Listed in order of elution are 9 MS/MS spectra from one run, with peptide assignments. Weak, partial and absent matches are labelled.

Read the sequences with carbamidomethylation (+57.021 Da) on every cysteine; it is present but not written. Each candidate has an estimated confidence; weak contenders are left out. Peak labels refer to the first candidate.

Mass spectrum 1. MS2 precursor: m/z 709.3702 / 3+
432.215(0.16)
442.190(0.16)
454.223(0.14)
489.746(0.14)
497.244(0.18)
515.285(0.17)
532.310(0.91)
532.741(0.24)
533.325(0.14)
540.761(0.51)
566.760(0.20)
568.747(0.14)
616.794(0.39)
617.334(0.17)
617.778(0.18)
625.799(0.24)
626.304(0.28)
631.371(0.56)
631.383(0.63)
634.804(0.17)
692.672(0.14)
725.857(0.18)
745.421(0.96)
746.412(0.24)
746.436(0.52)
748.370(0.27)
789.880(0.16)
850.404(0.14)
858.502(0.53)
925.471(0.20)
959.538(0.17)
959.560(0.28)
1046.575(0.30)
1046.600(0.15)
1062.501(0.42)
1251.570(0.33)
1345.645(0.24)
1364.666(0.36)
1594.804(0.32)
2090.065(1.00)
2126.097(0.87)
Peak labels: 532.31 y6, 631.38 y7 +V, 745.42 y8 +N, 858.50 y9 +I, 959.56 y10 +T, 1046.58 y11 +S, 540.76 b10^2, 634.80 b12^2 +ST, 748.37 b14^2 +IN, 1594.80 b15 +V, 515.29 y6-NH3, 1062.50 b10-H2O, 1251.57 b12-NH3, 625.80 b12-H2O^2, 1364.67 b13-NH3, 2126.10 p, 626.30 b12-H2O^2 13C
Sequences that fit:
#1 VKFNTM[Oxidation]NTGASTINVSGLGAK 0.90

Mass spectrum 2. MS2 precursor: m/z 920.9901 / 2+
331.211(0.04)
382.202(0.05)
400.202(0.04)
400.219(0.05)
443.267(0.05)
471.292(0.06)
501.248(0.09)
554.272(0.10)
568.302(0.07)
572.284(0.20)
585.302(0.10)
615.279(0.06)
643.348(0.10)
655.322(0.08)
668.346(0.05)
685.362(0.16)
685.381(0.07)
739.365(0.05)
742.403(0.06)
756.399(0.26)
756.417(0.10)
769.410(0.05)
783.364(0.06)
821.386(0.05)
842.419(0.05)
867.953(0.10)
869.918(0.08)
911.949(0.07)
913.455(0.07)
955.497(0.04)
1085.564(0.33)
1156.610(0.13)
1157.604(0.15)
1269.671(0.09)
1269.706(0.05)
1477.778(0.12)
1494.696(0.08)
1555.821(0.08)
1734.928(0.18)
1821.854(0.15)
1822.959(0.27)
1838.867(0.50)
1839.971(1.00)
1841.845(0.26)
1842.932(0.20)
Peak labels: 471.29 y4, 643.35 y6 +GD, 742.40 y7 +V, 1085.56 y10 +PM[Oxidation]V, 1156.61 y11 +A, 1269.67 y12 +I, 1555.82 y15 +NTA, 400.20 b3 +WVN, 501.25 b4 +T, 572.28 b5 +A, 685.36 b6 +I, 756.40 b7 +A, 568.30 y5-H2O, 769.41 y15-H2O^2, 554.27 b5-H2O, 668.35 b6-NH3, 739.37 b7-NH3, 400.22 NTAI internal, 615.28 PM[Oxidation]VVGD internal, 1157.60 y11 13C
Sequences that fit:
#1 WVNTAIAPM[Oxidation]VVGDNLPK 0.99

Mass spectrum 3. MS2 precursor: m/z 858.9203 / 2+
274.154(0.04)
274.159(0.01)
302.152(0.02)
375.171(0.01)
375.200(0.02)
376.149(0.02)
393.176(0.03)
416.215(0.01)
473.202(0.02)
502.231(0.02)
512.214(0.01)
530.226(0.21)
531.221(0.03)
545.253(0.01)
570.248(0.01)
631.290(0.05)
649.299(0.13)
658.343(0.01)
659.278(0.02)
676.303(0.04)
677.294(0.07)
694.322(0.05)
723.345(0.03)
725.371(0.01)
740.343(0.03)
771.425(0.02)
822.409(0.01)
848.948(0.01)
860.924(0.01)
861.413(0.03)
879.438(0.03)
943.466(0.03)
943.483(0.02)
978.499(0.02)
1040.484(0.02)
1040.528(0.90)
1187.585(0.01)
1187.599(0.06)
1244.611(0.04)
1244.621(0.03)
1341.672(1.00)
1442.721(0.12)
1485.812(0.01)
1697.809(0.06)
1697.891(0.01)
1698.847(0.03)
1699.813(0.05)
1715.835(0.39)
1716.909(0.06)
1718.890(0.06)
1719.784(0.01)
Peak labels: 416.22 y4, 545.25 y5 +E, 658.34 y6 +I, 771.43 y7 +L, 943.47 y9 +GD, 1040.53 y10 +P, 1187.60 y11 +F, 1244.61 y12 +G, 1341.67 y13 +P, 1442.72 y14 +T, 376.15 b3 +[Gln->pyro-Glu]-QYT, 473.20 b4 +P, 530.23 b5 +G, 677.29 b6 +F, 512.21 b5-H2O, 659.28 b6-H2O, 502.23 a5, 649.30 a6, 302.15 PGF internal
Sequences that fit:
#1 [Gln->pyro-Glu]-QYTPGFPGDLIEDGPK 0.90

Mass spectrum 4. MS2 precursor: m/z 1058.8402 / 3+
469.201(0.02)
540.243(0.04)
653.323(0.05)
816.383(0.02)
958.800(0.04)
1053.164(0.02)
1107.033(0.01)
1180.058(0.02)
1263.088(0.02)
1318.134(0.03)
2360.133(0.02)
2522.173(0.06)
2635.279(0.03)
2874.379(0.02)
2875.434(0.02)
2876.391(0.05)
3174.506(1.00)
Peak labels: 1180.06 y20^2, 2522.17 y21 +Y, 2635.28 y22 +I, 1318.13 y22^2, 2874.38 y25 +PAA, 469.20 b6, 540.24 b7 +A, 653.32 b8 +I, 816.38 b9 +Y, 1053.16 p-NH3^3, 3174.51 p
Sequences that fit:
#1 GGGEPAAIYFDNSQTGWYLGMDKDGQLKR 0.60

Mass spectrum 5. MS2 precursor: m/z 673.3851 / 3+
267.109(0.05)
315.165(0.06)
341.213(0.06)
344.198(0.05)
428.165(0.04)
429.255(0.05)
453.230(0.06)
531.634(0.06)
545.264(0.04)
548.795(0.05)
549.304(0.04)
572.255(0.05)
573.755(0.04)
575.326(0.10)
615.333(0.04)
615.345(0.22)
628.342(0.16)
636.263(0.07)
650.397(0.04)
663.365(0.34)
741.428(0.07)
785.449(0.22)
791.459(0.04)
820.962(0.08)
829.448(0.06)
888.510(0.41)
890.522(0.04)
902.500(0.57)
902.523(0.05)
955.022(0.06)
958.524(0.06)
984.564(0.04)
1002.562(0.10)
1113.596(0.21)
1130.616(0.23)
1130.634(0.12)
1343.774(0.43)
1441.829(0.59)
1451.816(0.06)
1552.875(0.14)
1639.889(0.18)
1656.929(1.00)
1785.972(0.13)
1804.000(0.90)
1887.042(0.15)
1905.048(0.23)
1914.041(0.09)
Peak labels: 453.23 y3 +MFR, 663.37 y5 +PI, 791.46 y6 +K, 1002.56 y8 +NP, 615.35 y10^2 +VQ, 1441.83 y12 +VL, 785.45 y13^2 +Q, 1656.93 y14 +S, 1804.00 y15 +F, 902.50 y15^2, 1905.05 y16 +T, 888.51 b8, 1130.62 b10 +QN, 1552.88 y13-NH3, 1639.89 y14-NH3, 1785.97 y15-H2O, 1887.04 y16-H2O, 344.20 b3-H2O, 1113.60 b10-NH3, 315.17 SQV internal
Sequences that fit:
#1 LTFSQVLVQNPKPIMFR 0.99

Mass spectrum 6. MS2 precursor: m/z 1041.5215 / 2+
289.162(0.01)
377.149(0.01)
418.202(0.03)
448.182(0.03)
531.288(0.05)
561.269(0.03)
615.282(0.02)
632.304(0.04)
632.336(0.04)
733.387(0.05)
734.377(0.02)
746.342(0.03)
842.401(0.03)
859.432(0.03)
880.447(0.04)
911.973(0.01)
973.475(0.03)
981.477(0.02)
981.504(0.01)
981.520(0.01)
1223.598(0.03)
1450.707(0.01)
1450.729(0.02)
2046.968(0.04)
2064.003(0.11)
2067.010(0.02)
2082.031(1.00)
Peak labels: 289.16 y2 +NR, 418.20 y3 +E, 531.29 y4 +L, 632.34 y5 +T, 733.39 y6 +T, 880.45 y7 +F, 981.50 y8 +T, 1223.60 y10 +NQ, 1450.73 y12 +NL, 377.15 b3 +FND, 448.18 b4 +A, 561.27 b5 +L, 632.30 b6 +A, 746.34 b7 +N, 859.43 b8 +L, 973.48 b9 +N, 1450.71 b13, 615.28 b6-NH3, 842.40 b8-NH3, 2082.03 p
Sequences that fit:
#1 FNDALANLNQTFTTLENR 0.99

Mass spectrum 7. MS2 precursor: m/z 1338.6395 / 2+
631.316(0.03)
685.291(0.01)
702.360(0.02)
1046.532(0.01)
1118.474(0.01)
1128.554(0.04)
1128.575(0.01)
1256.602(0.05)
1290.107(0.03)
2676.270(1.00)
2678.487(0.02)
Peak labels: 631.32 y5, 702.36 y6 +A, 1128.55 y10, 685.29 b6, 1256.60 b11, 2676.27 p
Sequences that fit:
#1 GQCPEIVDMLIYEPETVAAQQER 0.60

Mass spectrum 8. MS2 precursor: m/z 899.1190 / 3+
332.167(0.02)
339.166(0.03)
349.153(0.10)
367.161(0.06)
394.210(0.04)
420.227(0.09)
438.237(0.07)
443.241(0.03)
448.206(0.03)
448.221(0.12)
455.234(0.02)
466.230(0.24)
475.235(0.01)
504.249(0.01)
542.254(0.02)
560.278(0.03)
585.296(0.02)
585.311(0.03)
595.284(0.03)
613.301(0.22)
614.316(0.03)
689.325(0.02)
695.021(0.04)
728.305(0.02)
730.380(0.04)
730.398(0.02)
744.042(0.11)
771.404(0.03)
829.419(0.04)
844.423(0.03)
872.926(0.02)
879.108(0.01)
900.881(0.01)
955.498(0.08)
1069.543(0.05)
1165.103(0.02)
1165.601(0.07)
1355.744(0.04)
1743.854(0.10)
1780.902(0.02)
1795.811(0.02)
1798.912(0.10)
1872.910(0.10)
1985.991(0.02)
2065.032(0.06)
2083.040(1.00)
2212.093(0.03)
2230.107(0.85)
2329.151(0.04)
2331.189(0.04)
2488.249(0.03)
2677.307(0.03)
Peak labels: 1355.74 y13, 771.40 y15^2 +GE, 1743.85 y17 +SD, 1872.91 y18 +E, 1985.99 y19 +L, 2083.04 y20 +P, 2230.11 y21 +F, 2329.15 y22 +V, 1165.10 y22^2, 367.16 b4, 466.23 b5 +V, 613.30 b6 +F, 2065.03 y20-H2O, 2212.09 y21-H2O, 349.15 b4-H2O, 448.22 b5-H2O, 595.28 b6-H2O, 339.17 a4, 438.24 a5
Sequences that fit:
#1 [Gln->pyro-Glu]-QPGTVFPLESDGEPVHDFASLGLTAK 0.90

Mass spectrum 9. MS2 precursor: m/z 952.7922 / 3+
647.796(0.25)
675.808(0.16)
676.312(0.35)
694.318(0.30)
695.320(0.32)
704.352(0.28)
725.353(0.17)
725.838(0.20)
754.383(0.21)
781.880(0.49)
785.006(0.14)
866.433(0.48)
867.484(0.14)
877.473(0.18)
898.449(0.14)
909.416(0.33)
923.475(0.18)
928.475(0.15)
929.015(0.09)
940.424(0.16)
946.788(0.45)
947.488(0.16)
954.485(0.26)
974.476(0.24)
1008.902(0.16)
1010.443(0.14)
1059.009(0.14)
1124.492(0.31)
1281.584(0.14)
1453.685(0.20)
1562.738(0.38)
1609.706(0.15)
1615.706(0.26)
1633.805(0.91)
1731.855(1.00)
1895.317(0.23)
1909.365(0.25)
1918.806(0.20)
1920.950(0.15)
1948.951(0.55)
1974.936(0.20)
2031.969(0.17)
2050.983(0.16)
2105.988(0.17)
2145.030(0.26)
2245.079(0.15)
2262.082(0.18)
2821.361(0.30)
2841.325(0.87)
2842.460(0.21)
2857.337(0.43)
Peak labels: 694.32 y6, 909.42 y8 +TN, 1010.44 y9 +T, 1124.49 y10 +N, 647.80 y12^2 +AV, 704.35 y13^2 +I, 2105.99 y20, 2262.08 y22 +GV, 1562.74 b15, 1633.81 b16 +A, 676.31 y6-H2O, 2245.08 y22-NH3, 2031.97 b20-NH3, 2145.03 b21-H2O, 946.79 p-H2O^3
Sequences that fit:
#1 FTFAQGVDANNNAVIAVNTTNPDGSYR 0.90

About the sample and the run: The peptides come from proteins digested with trypsin. Spectra were acquired on timsTOF HT.